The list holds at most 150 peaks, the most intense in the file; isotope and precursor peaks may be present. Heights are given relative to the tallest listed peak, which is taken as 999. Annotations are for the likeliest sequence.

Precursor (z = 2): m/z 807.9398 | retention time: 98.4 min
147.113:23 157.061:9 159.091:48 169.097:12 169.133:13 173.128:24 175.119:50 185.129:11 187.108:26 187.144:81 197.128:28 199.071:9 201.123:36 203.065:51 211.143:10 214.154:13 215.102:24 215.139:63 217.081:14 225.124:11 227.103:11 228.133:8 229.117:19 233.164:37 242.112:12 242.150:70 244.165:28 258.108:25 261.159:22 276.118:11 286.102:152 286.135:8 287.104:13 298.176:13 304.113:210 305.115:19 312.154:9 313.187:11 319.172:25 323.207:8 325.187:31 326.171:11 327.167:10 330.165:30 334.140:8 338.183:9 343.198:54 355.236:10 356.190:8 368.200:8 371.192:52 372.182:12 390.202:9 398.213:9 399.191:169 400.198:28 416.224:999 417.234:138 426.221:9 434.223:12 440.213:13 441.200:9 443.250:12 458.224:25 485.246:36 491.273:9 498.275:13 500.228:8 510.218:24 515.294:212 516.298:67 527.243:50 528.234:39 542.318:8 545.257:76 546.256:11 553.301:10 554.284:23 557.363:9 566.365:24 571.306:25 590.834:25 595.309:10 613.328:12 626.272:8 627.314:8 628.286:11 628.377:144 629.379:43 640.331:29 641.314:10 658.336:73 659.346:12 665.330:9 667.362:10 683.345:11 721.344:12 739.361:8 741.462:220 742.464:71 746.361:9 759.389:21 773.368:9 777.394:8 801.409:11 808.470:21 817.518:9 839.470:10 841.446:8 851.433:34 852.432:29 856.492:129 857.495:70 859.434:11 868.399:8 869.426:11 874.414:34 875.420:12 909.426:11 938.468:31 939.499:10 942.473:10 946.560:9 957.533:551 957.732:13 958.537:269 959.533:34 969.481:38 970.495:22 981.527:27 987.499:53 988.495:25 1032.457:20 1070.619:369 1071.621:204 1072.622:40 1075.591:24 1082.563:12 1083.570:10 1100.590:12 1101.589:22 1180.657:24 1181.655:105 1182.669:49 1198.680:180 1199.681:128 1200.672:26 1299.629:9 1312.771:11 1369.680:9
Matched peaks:
y1	175.119
y3	319.172
y4	416.224
y5	515.294
y6	628.377
y7	741.462
y8	856.492
y9	957.533
y10	1070.619
y11	1198.680
b2	203.065
b3	304.113
b5	545.257
b6	658.336
b7	759.389
b8	874.414
b9	987.499
b10	1100.590
y4-H2O	398.213
y8-NH3	839.470
y11-H2O	1180.657
y11-H2O 2+	590.834
b3-H2O	286.102
b4-H2O	399.191
b5-H2O	527.243
b5-NH3	528.234
b6-H2O	640.331
b6-NH3	641.314
b9-H2O	969.481
b10-H2O	1082.563
a3	276.118
int(VP-CO)	169.133
int(TL-CO)	187.144
int(VP)	197.128
int(DT-H2O)	199.071
int(DL-CO)	201.123
int(LQ-CO)	214.154
int(TL)	215.139
int(DT)	217.081
int(DL)	229.117
int(PGS)	242.112
int(LQ)	242.150
int(DTL-H2O)	312.154
int(TLQ-H2O)	325.187
int(DTL)	330.165
int(TLQ)	343.198
int(LQI)	355.236
int(ITDL)	443.250
int(DTLQ)	458.224
b3-H2O 13C	287.104
b3 13C	305.115
b4-H2O 13C	400.198
y5 13C	516.298
b5 13C	546.256
y6 13C	629.379
b6 13C	659.346
y7 13C	742.464
y8 13C	857.495
b8 13C	875.420
y9 13C	958.537
y9 13C2	959.533
b9 13C	988.495
y10 13C	1071.621
y10 13C2	1072.622
b10-H2O 13C	1083.570
y11 13C	1199.681
Candidate: SDTLQITDLLVPGSR
How sure: high, 99%
Modified residues: none
Monoisotopic mass: 1613.8625 Da
Mass error: +1.6 ppm
Intensity explained: 78%
Cleavages seen: 12 of 14
Species: Rattus norvegicus
Residues whose order the peaks leave open: S1-D2, G13-S14

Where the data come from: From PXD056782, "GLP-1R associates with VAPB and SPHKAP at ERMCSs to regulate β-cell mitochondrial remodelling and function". Biological source: Rattus norvegicus. Sample details: material: beta cell line (insulinoma cells); extract: anti-FLAG co-immunoprecipitate, on-bead tryptic digest. Proteolytic enzyme: trypsin. The peptide ions were fragmented by HCD; the mass spectrometer was Q Exactive.